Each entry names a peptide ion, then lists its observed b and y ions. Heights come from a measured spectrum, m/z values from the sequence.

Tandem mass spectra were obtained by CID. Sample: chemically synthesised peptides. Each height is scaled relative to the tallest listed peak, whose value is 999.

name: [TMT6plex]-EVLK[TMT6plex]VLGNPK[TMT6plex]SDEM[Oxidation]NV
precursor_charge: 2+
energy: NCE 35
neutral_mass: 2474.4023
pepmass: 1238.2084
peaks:
458.28, 30 = b2
571.37, 30 = b3
883.58, 100 = b10++
927.10, 50 = b11++
928.62, 200 = b4
953.03, 10 = y13++
984.61, 999 = b12++
1009.57, 20 = y14++
1027.69, 230 = b5
1049.13, 250 = b13++
1059.11, 30 = y15++
1067.52, 10 = y7
1122.65, 70 = b14++
1140.78, 270 = b6
1164.58, 180 = y8
1179.67, 170 = b15++
1197.80, 380 = b7
1278.62, 20 = y9
1311.84, 310 = b8
1335.64, 110 = y10
1448.73, 70 = y11
1547.79, 50 = y12
1905.05, 10 = y13
//

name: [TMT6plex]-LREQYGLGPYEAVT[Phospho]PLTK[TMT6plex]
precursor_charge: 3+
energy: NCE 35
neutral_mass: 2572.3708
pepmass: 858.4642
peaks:
343.25, 40 = b1
344.23, 30 = y4++
376.28, 140 = y1
434.74, 10 = y5++
460.26, 20 = b5++
477.32, 100 = y2
488.77, 20 = b6++
499.36, 20 = b2
545.32, 50 = b7++
573.83, 50 = b8++
584.31, 10 = y8++
590.41, 60 = y3
622.35, 30 = b9++
628.40, 40 = b3
665.85, 40 = y9++
687.46, 999 = y4
703.89, 60 = b10++
714.37, 20 = y10++
742.88, 50 = y11++
756.46, 80 = b4
768.41, 440 = b11++
799.43, 40 = y12++
803.92, 709 = b12++
827.94, 200 = y13++
868.47, 10 = y5
919.52, 40 = b5
943.97, 40 = b14++
967.54, 30 = y6
976.54, 20 = b6
992.49, 10 = b15++
1038.02, 20 = y16++
1038.58, 30 = y7
1049.03, 50 = b16++
1089.63, 80 = b7
1099.56, 10 = b17++
1116.07, 30 = y17++
1146.65, 60 = b8
1167.62, 10 = y8
1243.70, 20 = b9
1406.76, 10 = b10
1535.81, 20 = b11
1606.84, 20 = b12
1705.91, 10 = b13
//

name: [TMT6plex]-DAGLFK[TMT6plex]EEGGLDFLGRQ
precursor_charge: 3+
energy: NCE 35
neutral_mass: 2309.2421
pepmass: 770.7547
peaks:
345.20, 120 = b1
360.20, 30 = y3
416.23, 40 = b2
473.26, 70 = b3
545.84, 140 = b6++
586.34, 90 = b4
610.36, 170 = b7++
610.80, 110 = y11++
620.35, 749 = y5
674.88, 250 = b8++
703.39, 80 = b9++
731.90, 100 = b10++
733.41, 90 = b5
735.38, 70 = y6
788.44, 110 = b11++
789.43, 80 = y12++
845.96, 999 = b12++
848.46, 40 = y7
862.96, 100 = y13++
905.48, 80 = y8
919.50, 150 = y14++
948.01, 50 = y15++
962.51, 260 = y9
976.03, 150 = b14++
983.53, 400 = y16++
1004.54, 60 = b15++
1082.59, 10 = b16++
1090.67, 10 = b6
1091.55, 100 = y10
1220.59, 50 = y11
1462.79, 10 = b10
//

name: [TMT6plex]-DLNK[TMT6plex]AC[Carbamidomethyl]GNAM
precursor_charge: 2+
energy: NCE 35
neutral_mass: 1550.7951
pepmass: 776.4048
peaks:
345.20, 260 = b1
458.28, 30 = b2
500.81, 110 = b5++
552.19, 30 = y5
572.32, 70 = b3
580.83, 130 = b6++
604.31, 20 = y9++
609.34, 140 = b7++
623.23, 40 = y6
666.36, 989 = b8++
701.88, 999 = b9++
929.58, 60 = b4
980.49, 70 = y7
1000.62, 90 = b5
1094.53, 80 = y8
1207.61, 120 = y9
1217.67, 20 = b7
//

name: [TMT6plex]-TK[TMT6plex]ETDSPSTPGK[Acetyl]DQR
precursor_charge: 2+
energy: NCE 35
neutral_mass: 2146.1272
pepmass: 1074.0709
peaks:
303.18, 70 = y2
588.31, 10 = y4
688.48, 40 = b2
703.38, 10 = b9++
742.38, 120 = y6
817.52, 70 = b3
843.43, 40 = y7
865.47, 20 = b12++
908.97, 20 = y14++
918.57, 50 = b4
930.46, 60 = y8
987.02, 20 = b14++
1027.52, 110 = y9
1033.59, 999 = b5
1114.55, 699 = y10
1120.62, 70 = b6
1217.68, 20 = b7
1229.58, 20 = y11
1304.71, 20 = b8
1330.62, 40 = y12
1405.76, 70 = b9
1459.67, 10 = y13
1844.96, 180 = b13
1973.02, 20 = b14
//

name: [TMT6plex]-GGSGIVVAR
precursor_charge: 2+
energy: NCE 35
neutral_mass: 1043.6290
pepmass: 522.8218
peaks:
175.12, 370 = y1
246.16, 40 = y2
287.19, 90 = b1
344.21, 50 = b2
345.22, 100 = y3
431.25, 70 = b3
444.29, 130 = y4
488.27, 140 = b4
557.38, 20 = y5
601.35, 639 = b5
614.40, 110 = y6
700.42, 999 = b6
701.43, 350 = y7
758.45, 110 = y8
799.49, 739 = b7
870.52, 629 = b8
//

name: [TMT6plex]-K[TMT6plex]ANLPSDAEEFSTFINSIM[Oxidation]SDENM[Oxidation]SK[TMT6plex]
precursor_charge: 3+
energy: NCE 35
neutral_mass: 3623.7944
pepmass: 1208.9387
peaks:
376.28, 41 = y1
463.31, 41 = y2
592.86, 265 = b7++
610.34, 41 = y3
628.37, 41 = b8++
692.90, 82 = b9++
724.39, 41 = y4
757.42, 163 = b10++
772.51, 41 = b3
815.39, 20 = y12++
830.95, 163 = b11++
853.43, 102 = y5
874.47, 163 = b12++
885.59, 102 = b4
924.99, 163 = b13++
968.46, 82 = y6
998.53, 367 = b14++
1055.49, 999 = y7
1056.49, 61 = y16++
1069.68, 20 = b6
1112.09, 326 = b16++
1121.02, 41 = y17++
1155.60, 428 = b17++
1184.70, 143 = b7
1185.54, 82 = y18++
1212.15, 41 = b18++
1255.74, 41 = b8
1285.66, 285 = b19++
1315.61, 122 = y9
1329.18, 82 = b20++
1370.61, 41 = y22++
1384.78, 61 = b9
1386.69, 245 = b21++
1402.64, 204 = y10
1451.22, 102 = b22++
1508.24, 41 = b23++
1513.83, 61 = b10
1516.68, 347 = y11
1581.75, 82 = b24++
1625.27, 41 = b25++
1629.77, 122 = y12
1660.89, 102 = b11
1747.93, 41 = b12
1776.83, 61 = y13
1848.97, 41 = b13
1877.88, 20 = y14
1964.91, 20 = y15
1996.04, 41 = b14
//

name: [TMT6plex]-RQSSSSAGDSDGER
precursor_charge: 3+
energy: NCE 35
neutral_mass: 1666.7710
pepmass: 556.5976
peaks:
175.12, 70 = y1
344.70, 50 = b4++
361.18, 460 = y3
386.27, 20 = b1
388.22, 30 = b5++
431.73, 120 = b6++
467.25, 110 = b7++
476.21, 20 = y4
495.76, 60 = b8++
514.33, 20 = b2
534.22, 20 = y11++
563.24, 140 = y5
596.79, 30 = b10++
654.30, 999 = b11++
678.27, 30 = y6
682.82, 90 = b12++
735.29, 140 = y7
747.34, 290 = b13++
775.43, 20 = b5
806.33, 40 = y8
893.36, 40 = y9
980.39, 10 = y10
//

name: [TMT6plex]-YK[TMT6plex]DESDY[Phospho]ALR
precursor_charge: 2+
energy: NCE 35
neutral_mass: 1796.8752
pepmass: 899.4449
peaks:
288.20, 10 = y2
359.24, 20 = y3
393.23, 30 = b1
598.81, 70 = b6++
602.27, 519 = y4
703.33, 50 = y9++
717.30, 30 = y5
720.33, 30 = b7++
750.49, 130 = b2
755.85, 70 = b8++
804.33, 190 = y6
812.39, 120 = b9++
865.52, 999 = b3
933.37, 190 = y7
994.56, 160 = b4
1048.40, 90 = y8
1081.59, 30 = b5
1196.62, 639 = b6
1405.66, 30 = y9
1439.65, 10 = b7
1510.69, 20 = b8
1623.77, 90 = b9
//